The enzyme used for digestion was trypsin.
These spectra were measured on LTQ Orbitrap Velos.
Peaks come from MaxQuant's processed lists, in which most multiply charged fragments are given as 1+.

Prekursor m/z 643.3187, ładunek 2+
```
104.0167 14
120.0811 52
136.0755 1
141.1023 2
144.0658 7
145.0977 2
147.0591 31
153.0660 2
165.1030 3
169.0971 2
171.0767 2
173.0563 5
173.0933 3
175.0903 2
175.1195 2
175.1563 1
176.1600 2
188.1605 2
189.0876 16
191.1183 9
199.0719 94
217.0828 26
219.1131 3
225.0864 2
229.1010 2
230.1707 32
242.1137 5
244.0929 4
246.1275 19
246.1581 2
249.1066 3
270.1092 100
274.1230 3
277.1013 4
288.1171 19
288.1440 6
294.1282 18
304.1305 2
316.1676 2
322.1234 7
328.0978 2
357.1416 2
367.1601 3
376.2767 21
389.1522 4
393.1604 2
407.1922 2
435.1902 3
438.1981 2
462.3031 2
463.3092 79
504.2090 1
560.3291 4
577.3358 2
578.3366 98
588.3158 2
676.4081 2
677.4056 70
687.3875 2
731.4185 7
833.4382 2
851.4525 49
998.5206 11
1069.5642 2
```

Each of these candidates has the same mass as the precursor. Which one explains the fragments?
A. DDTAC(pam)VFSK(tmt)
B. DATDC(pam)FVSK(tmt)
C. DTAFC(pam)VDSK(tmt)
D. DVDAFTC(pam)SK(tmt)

The answer is DTAFC(pam)VDSK(tmt), option C. Per candidate, the matched b and y ions number 2 for A, 4 for B, 10 for C and 2 for D.

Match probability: 99%
Ion assignments: 376.2767 -> y1; 463.3092 -> y2; 578.3366 -> y3; 677.4056 -> y4; 851.4525 -> y5; 998.5206 -> y6; 1069.5642 -> y7; 217.0828 -> b2; 288.1171 -> b3; 435.1902 -> b4; 560.3291 -> y3-H2O; 833.4382 -> y5-H2O; 199.0719 -> b2-H2O; 270.1092 -> b3-H2O; 189.0876 -> a2; 407.1922 -> a4; 145.0977 -> internal TA-CO; 173.0933 -> internal TA; 191.1183 -> internal AF-CO; 219.1131 -> internal AF; 246.1275 -> internal C(pam)V-CO; 274.1230 -> internal C(pam)V; 294.1282 -> internal FC(pam)-CO; 322.1234 -> internal FC(pam); 389.1522 -> internal C(pam)VD; 393.1604 -> internal AFC(pam); 120.0811 -> imm F; 230.1707 -> intact tag